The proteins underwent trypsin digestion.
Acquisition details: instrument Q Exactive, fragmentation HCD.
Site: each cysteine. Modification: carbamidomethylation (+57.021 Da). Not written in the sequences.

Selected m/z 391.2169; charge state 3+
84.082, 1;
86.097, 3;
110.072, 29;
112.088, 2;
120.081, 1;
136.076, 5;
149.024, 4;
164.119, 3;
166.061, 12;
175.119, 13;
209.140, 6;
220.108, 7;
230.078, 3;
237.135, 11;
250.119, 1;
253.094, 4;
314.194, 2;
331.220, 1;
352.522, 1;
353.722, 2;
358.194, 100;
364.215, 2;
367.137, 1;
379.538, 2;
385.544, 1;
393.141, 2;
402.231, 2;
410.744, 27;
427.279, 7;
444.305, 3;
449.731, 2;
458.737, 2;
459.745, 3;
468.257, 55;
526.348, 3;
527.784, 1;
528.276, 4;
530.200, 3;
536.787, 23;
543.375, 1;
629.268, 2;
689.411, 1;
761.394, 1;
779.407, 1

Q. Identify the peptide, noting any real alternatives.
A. VHDNYVIRR [0.99]

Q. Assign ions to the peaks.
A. 86.097 = Imm-L/I; 110.072 = Imm-H; 112.088 = Imm-R-NH3; 136.076 = Imm-Y; 175.119 = y1; 209.140 = a2; 230.078 = internal DN; 237.135 = b2; 253.094 = internal HD; 314.194 = y2-NH3; 331.220 = y2; 353.722 = y5++; 358.194 = y8+++; 367.137 = internal HDN; 385.544 = parent-NH3+++; 393.141 = internal DNY; 402.231 = y6-NH3++; 410.744 = y6++; 427.279 = y3-NH3; 444.305 = y3; 459.745 = y7-NH3++; 468.257 = y7++; 526.348 = y4-NH3; 527.784 = y8-H2O++; 528.276 = y8-NH3++; 530.200 = internal HDNY; 536.787 = y8++; 543.375 = y4; 629.268 = b5; 689.411 = y5-NH3